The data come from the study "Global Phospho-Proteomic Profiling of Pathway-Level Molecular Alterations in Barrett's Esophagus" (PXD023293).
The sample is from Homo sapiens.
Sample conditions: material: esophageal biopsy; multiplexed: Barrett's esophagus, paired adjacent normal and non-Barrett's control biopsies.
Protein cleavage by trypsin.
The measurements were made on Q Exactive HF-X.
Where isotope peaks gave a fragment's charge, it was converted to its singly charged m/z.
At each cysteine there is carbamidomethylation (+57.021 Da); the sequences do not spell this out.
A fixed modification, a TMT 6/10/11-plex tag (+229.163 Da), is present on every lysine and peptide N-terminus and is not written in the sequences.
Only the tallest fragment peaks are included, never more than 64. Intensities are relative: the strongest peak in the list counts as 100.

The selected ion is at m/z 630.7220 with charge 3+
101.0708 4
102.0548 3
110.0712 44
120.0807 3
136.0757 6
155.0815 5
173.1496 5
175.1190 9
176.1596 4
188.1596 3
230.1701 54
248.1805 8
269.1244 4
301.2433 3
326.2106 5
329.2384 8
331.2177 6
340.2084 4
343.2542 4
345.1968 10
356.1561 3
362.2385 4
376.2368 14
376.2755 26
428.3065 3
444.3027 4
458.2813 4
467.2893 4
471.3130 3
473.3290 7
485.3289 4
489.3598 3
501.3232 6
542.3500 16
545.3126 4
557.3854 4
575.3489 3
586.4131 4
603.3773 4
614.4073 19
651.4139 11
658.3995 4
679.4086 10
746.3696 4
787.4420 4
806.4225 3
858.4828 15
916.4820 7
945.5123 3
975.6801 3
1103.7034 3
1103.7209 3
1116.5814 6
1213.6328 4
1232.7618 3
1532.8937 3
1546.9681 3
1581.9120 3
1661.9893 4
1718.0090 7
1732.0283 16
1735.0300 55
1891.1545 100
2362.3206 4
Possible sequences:
  DLSLEEIQKK [0.90]
PTMs: only the fixed ones | Molecular formula: C76[13C]12H151N16[15N]3O25 | Mass error: -0.0 ppm | Share of listed intensity explained: 21% | Backbone bonds with an ion: 7 of 9
What each peak is:
101.0708	Imm-Q
102.0548	Imm-E
230.1701	cleaved tag
345.1968	b1+
376.2755	y1+
458.2813	b2+
545.3126	b3+
658.3995	b4+
787.4420	b5+
916.4820	b6+
1103.7209	y5+
1232.7618	y6+